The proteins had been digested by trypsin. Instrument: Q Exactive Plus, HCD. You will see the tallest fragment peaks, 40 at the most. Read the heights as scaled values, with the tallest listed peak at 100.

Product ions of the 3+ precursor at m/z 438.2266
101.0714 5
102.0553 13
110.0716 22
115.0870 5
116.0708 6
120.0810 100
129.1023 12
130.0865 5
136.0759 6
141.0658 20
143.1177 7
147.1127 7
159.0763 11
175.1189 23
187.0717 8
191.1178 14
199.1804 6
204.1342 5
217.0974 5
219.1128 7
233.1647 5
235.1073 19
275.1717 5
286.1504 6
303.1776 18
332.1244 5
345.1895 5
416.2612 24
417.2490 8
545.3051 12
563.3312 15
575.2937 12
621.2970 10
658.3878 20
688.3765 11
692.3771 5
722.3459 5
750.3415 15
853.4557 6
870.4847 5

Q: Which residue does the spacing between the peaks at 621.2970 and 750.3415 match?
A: The residue mass of glutamate (E) is 129.0426, which matches the gap of 129.0445.

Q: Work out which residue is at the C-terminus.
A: Arginine, written R.

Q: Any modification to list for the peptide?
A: The answer is no.

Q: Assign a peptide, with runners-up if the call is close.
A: STRFEEFLQR 99%

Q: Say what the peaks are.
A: imm Q at 101.0714 | imm E at 102.0553 | imm F at 120.0810 | y1 at 175.1189 | y2-17 at 286.1504 | y2 at 303.1776 | b3 at 345.1895 | y3 at 416.2612 | y4 at 563.3312 | b5 at 621.2970 | y5 at 692.3771 | a6 at 722.3459 | b6 at 750.3415

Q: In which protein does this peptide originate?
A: 2-oxoglutarate dehydrogenase complex component E1 (Ogdh, Q60597), residues 261 to 270.

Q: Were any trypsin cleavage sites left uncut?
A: n = 1; after R3.